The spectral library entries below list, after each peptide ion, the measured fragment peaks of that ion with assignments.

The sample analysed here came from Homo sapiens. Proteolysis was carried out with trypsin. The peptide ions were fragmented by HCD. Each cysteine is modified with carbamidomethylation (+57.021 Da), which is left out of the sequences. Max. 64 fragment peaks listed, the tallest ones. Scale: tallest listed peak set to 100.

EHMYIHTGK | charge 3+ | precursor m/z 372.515
102.06	5	a1
104.05	10	Imm-M
110.07	54	Imm-H
112.09	11	?
129.10	16	y1-H2O
130.09	8	y1-NH3
136.08	13	Imm-Y
144.05	9	?
147.11	19	y1
166.06	5	?
170.12	4	?
175.12	6	?
176.08	6	?
183.12	9	?
196.13	5	?
204.13	8	y2
210.63	10	?
210.64	8	?
210.64	8	?
210.65	6	?
221.10	27	?
221.62	11	y4(2+)
239.11	7	a2
249.10	39	b2-H2O
249.16	4	?
267.11	10	b2
267.12	13	int. MY-CO
269.98	5	?
285.01	27	?
286.01	35	?
287.01	16	?
295.11	6	int. MY
303.02	6	?
304.02	9	?
305.18	23	y3
322.10	5	?
323.50	5	?
327.13	8	?
329.50	12	y8(3+)
336.11	5	?
355.07	33	?
356.07	100	?
357.07	51	?
359.70	7	y6(2+)
360.51	19	?
364.62	5	?
366.51	50	p-H2O(3+)
375.08	8	?
380.14	16	b3-H2O
383.18	5	?
397.18	6	b6-H2O(2+)
398.15	10	b3
410.11	16	?
424.23	10	y4-H2O
425.22	12	y7(2+)
427.14	6	?
442.24	16	y4
476.21	7	b8-H2O(2+)
515.21	5	?
543.20	16	b4-H2O
555.33	14	y5
561.21	7	b4
656.29	5	b5-H2O
718.39	16	y6
Estimated confidence: near certain, 99%

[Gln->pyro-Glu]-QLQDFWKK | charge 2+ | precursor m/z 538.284
120.08	19	Imm-F
129.07	9	?
129.10	54	y1-H2O
130.07	4	?
130.09	35	y1-NH3
141.07	6	?
147.11	50	y1
159.09	43	Imm-W
170.06	4	?
175.09	4	?
187.09	3	?
197.13	100	a2
198.09	3	?
225.12	44	b2
226.08	3	?
227.07	7	?
235.11	4	int. DF-CO
242.15	12	int. LQ
244.09	29	int. QD
257.20	13	y2-H2O
258.18	5	y2-NH3
263.10	3	int. DF
270.16	4	?
275.21	50	y2
298.16	31	?
304.68	4	y4(2+)
306.16	6	int. FW-CO
315.18	31	int. WK
325.19	3	a3
333.19	3	?
334.16	13	int. FW
353.18	62	b3
391.16	7	int. QDF
408.21	4	?
408.71	4	?
417.22	21	y6-H2O(2+)
417.71	46	y6-NH3(2+)
422.20	11	?
426.22	11	y6(2+)
440.22	5	a4
449.18	8	int. DFW
451.18	14	b4-NH3
461.29	43	y3
468.21	86	b4
480.26	4	?
482.77	4	y7(2+)
529.28	4	p-H2O(2+)
529.77	21	p-NH3(2+)
532.22	6	?
560.21	6	?
570.26	3	?
587.28	9	a5
608.36	54	y4
615.28	11	b5
687.33	5	?
705.37	8	y5-H2O
706.35	7	y5-NH3
723.38	73	y5
801.36	11	b6
816.40	6	?
833.43	4	y6-H2O
834.42	28	y6-NH3
851.44	15	y6
947.46	10	?
Estimated confidence: near certain, 99%

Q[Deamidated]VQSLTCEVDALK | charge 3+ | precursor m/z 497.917
106.04	5	?
115.05	5	?
116.02	6	?
120.08	100	?
129.10	35	y1-H2O
130.09	23	y1-NH3
133.04	34	Imm-C(cam)
136.08	28	?
147.11	50	y1
153.07	7	?
159.09	10	?
183.11	64	?
185.06	11	?
187.11	5	?
198.09	9	?
200.10	6	?
201.12	40	a2
204.13	9	?
211.11	11	b2-H2O
215.14	6	?
217.14	12	?
229.12	11	b2
235.11	59	?
253.12	7	?
260.20	9	y2
262.08	8	?
286.14	8	int. VDA
301.15	8	?
312.16	6	?
331.23	9	y3
339.17	12	b3-H2O
341.22	22	?
357.18	7	b3
400.17	6	?
408.19	10	?
422.66	5	?
426.19	9	b4-H2O
433.48	6	?
446.26	10	y4
449.98	5	?
545.32	20	y5
584.37	12	?
585.37	22	?
587.30	12	?
618.38	6	?
674.36	10	y6
681.42	12	?
682.43	22	?
731.41	7	?
734.36	7	?
834.40	7	y7
1399.23	6	?
Estimated confidence: near certain, 98%